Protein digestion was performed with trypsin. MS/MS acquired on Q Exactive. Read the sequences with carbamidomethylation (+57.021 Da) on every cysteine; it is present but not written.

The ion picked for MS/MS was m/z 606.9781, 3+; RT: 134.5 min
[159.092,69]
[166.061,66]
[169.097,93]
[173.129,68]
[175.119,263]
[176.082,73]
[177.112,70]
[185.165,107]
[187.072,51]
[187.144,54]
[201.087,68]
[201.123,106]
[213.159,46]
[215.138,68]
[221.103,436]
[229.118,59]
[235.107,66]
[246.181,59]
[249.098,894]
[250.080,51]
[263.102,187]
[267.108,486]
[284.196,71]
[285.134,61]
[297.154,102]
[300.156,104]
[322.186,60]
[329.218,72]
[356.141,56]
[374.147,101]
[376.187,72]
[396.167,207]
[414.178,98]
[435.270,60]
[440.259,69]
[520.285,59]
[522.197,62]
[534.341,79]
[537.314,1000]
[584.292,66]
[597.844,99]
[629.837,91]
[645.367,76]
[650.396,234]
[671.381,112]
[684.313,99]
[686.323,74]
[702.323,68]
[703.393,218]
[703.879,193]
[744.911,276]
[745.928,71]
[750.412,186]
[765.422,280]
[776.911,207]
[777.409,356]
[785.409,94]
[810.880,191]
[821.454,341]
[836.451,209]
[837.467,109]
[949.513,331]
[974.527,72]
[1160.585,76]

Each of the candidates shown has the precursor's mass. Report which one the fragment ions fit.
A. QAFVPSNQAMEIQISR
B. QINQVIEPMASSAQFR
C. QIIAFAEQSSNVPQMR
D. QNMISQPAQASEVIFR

Best fit: D
The b and y ions that match come to 1 for A, 2 for B, 1 for C and 9 for D.

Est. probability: 99%
Peak annotations:
mz,ion
175.119,y1
322.186,y2
435.270,y3
534.341,y4
750.412,y6
821.454,y7
949.513,y8
374.147,b3
702.323,b6
645.367,y5-H2O
356.141,b3-H2O
684.313,b6-H2O